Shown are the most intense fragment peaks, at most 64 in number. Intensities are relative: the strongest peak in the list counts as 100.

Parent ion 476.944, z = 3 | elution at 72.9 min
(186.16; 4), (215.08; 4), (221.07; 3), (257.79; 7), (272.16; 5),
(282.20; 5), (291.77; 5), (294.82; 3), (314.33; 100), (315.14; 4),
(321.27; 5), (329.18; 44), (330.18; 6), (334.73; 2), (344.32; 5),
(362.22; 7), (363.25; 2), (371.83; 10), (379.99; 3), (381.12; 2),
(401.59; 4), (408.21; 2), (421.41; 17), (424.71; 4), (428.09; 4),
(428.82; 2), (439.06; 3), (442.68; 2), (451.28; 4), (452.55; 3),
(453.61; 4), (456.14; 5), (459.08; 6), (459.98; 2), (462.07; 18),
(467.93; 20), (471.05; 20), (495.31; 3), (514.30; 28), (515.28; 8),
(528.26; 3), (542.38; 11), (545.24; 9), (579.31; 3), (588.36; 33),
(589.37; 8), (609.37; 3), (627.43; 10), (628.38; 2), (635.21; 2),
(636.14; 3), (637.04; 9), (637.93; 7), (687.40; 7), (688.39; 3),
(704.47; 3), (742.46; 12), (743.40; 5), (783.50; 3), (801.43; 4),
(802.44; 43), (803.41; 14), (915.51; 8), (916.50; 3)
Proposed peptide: [TMTpro]-SVPVNNLPER [probable, 85%]
Formula: C56[13C]7H106N16[15N]2O19 | Calculated mass: 1427.8057 Da | Intensity explained: 45% | From protein: Centromere protein F (CENPF, P49454) | Species: Homo sapiens | Neutral mass: 1427.810 Da
Assignments:
314.33  y5++
371.83  y6++
421.41  y7++
471.05  precursor-H2O+++
514.30  y4+
515.28  y4+ iso1
588.36  b3+
589.37  b3+ iso1
687.40  b4+
688.39  b4+ iso1
742.46  y6+
743.40  y6+ iso1
783.50  b5-H2O+
801.43  b5+
915.51  b6+
916.50  b6+ iso1

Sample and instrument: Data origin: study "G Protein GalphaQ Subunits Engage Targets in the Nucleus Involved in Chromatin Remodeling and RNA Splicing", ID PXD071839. Sample species: Homo sapiens. The sample: strain: HEK293A; material: cells; extract: streptavidin pulldown of biotinylated proteins; multiplexed conditions: Galphaq(Q209L)-TurboID, Galphaq(wild type)-TurboID, TurboID-CaaX control. Protease: trypsin. Instrument = Orbitrap Fusion; fragmentation = CID. The fragment scans are low resolution (about ±0.5 m/z).